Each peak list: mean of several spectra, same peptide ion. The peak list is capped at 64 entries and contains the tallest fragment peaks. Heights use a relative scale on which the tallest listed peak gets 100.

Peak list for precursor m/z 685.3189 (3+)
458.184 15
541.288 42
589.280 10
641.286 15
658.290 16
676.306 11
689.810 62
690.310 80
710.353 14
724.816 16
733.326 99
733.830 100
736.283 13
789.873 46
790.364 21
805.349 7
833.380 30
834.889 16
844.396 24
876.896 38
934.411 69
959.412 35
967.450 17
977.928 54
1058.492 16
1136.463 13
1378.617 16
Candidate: VSDSSISPDAQGAEHNQPSK, very strong, 99%
Mods: none
Chemical formula: C83H132N26O35
Theoretical neutral mass: 2052.9348 Da
Matched intensity: 85%
Cleavages seen: 11 of 19
Assignments: {"b5-H2O+": 458.184, "b6+": 589.280, "y12++": 641.286, "b7-H2O+": 658.290, "b7+": 676.306, "y13++": 689.810, "y13++ iso1": 690.310, "y6+": 710.353, "y14-NH3++": 724.816, "y14++": 733.326, "y14++ iso1": 733.830, "y15++": 789.873, "y15++ iso1": 790.364, "y16++": 833.380, "y17++": 876.896, "y18++": 934.411, "b10+": 959.412, "y9+": 967.450, "y19++": 977.928, "y13+": 1378.617}

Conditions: This one is from Zea mays. The fragments were produced by CID.